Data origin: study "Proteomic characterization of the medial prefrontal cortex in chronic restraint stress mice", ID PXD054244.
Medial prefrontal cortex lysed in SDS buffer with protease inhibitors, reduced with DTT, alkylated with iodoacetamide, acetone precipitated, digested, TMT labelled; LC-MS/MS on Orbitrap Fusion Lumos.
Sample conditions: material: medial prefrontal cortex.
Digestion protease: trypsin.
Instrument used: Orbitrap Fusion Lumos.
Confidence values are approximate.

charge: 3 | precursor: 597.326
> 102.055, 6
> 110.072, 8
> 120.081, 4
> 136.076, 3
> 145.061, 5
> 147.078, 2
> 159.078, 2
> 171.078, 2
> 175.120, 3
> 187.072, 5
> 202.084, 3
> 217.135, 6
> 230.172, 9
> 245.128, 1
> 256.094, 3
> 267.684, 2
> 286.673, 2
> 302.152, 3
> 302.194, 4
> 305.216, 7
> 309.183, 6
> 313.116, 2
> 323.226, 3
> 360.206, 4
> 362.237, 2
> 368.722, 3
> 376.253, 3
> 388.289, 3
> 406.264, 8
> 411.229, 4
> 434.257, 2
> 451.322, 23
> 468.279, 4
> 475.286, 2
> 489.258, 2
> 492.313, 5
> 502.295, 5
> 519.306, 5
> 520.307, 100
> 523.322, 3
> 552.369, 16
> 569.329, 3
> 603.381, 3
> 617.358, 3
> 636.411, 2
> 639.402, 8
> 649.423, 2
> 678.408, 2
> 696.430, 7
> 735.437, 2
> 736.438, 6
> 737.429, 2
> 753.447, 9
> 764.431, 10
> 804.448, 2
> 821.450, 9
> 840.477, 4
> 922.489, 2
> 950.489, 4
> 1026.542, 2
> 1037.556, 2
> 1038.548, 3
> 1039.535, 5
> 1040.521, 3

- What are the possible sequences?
  [TMTpro]-TNPFGESGGSTK[TMTpro]
ID confidence: 0.99

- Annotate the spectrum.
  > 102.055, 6 Imm-E
> 110.072, 8 ?
> 120.081, 4 Imm-F
> 136.076, 3 ?
> 145.061, 5 internal SG
> 147.078, 2 ?
> 159.078, 2 internal GE-CO
> 171.078, 2 ?
> 175.120, 3 ?
> 187.072, 5 internal GE
> 202.084, 3 internal SGG
> 217.135, 6 internal PF-CO
> 230.172, 9 ?
> 245.128, 1 internal PF
> 256.094, 3 ?
> 267.684, 2 y2-H2O(2+)
> 286.673, 2 ?
> 302.152, 3 internal PFG
> 302.194, 4 ?
> 305.216, 7 whole tag
> 309.183, 6 ?
> 313.116, 2 ?
> 323.226, 3 ?
> 360.206, 4 ?
> 362.237, 2 ?
> 368.722, 3 ?
> 376.253, 3 ?
> 388.289, 3 ?
> 406.264, 8 b1
> 411.229, 4 ?
> 434.257, 2 ?
> 451.322, 23 y1
> 468.279, 4 ?
> 475.286, 2 ?
> 489.258, 2 ?
> 492.313, 5 a2
> 502.295, 5 b2-H2O
> 519.306, 5 ?
> 520.307, 100 b2
> 523.322, 3 ?
> 552.369, 16 y2
> 569.329, 3 ?
> 603.381, 3 ?
> 617.358, 3 b3
> 636.411, 2 ?
> 639.402, 8 y3
> 649.423, 2 ?
> 678.408, 2 y4-H2O
> 696.430, 7 y4
> 735.437, 2 y5-H2O
> 736.438, 6 a4
> 737.429, 2 ?
> 753.447, 9 y5
> 764.431, 10 b4
> 804.448, 2 ?
> 821.450, 9 b5
> 840.477, 4 y6
> 922.489, 2 ?
> 950.489, 4 b6
> 1026.542, 2 y8
> 1037.556, 2 ?
> 1038.548, 3 ?
> 1039.535, 5 ?
> 1040.521, 3 ?

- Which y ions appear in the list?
  y1, y2, y3, y4, y5, y6 and y8.

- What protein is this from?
  DCC-interacting protein 13-alpha (Appl1, Q8K3H0), residues 478 to 489.

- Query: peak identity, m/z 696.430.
  Ion y4 is the peak at m/z 696.430: the last 4 residues (GSTK), charge 1+.

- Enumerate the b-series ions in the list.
  b1, b2, b3, b4, b5 and b6.